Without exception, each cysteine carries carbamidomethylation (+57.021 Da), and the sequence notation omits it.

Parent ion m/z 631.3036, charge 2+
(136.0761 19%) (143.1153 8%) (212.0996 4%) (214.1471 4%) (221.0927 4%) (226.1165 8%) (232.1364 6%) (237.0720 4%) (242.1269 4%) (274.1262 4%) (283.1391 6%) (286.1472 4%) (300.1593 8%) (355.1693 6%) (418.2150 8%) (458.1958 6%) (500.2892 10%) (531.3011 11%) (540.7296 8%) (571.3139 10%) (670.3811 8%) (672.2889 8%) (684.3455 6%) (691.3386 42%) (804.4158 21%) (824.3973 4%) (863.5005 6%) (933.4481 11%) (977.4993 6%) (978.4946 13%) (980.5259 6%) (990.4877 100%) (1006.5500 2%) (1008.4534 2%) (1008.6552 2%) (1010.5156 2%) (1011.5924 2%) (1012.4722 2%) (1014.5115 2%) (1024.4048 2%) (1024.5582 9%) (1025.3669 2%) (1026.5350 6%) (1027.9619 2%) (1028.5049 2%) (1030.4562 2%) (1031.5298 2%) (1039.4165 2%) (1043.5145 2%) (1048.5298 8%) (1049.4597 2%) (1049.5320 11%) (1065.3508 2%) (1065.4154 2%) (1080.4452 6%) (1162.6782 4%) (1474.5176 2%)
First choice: DGVGEICLWGR - secure, 99%
Molecular formula: C54H84N16O17S | Explained intensity: 47% | Observed mass: 1260.593 Da
Peak labels: 990.4877 (y8); 691.3386 (y5); 804.4158 (y6); 531.3011 (y4); 933.4481 (y7); 418.2150 (y3); 232.1364 (y2); 458.1958 (b5); 1012.4722 (b9-H2O); 1030.4562 (b9)

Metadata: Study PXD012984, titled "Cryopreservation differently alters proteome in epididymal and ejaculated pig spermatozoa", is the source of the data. The sample originates from Sus scrofa domesticus. Recorded for this sample: material: spermatozoa. Digested with trypsin. Instrument | TripleTOF 5600.